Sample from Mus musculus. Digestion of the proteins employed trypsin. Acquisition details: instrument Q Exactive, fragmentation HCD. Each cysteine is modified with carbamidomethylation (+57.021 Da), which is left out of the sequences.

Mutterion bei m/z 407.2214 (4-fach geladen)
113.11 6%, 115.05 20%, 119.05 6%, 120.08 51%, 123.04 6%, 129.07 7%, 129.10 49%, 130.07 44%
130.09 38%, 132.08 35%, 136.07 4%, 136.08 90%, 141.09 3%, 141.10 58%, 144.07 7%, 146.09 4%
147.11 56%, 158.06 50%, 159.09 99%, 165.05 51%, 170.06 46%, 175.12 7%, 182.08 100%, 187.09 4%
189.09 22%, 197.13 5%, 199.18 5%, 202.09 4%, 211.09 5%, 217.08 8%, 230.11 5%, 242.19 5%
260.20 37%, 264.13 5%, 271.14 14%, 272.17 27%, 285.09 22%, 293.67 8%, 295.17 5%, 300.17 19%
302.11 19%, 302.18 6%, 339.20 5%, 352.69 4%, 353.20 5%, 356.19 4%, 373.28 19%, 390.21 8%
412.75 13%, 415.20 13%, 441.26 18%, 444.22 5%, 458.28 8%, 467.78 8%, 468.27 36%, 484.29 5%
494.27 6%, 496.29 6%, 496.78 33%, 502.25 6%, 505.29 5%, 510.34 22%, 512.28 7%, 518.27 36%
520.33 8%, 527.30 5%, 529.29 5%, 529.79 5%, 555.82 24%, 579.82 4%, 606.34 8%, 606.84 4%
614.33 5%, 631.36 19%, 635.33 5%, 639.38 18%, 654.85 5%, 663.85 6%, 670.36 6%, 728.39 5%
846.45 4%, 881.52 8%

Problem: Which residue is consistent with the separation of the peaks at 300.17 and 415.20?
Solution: Gap: 115.03 | Match: aspartate (D) | Residue mass: 115.03

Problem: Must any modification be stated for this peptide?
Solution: Yes, it is modified: a diglycine remnant of ubiquitin on K7.

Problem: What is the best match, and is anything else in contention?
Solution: IWDTTQK(+114.04)EHLLK
Est. probability: 99%
Other possibilities: none found

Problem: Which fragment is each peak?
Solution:
- y1, 147.11
- y2, 260.20
- y3, 373.28
- y4, 510.34
- y5, 639.38
- y6, 881.52
- y6++, 441.26
- y7++, 505.29
- y8++, 555.82
- y9++, 606.34
- y10++, 663.85
- b2, 300.17
- b3, 415.20
- y1-H2O, 129.10
- y1-NH3, 130.09
- y2-H2O, 242.19
- y7-H2O++, 496.29
- y7-NH3++, 496.78
- y10-H2O++, 654.85
- a2, 272.17
- imm. W, 159.09

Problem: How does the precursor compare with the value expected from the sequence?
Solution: That is an error of -0.5 ppm, since the calculated m/z is 407.2216.

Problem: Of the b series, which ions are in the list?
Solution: b2 and b3.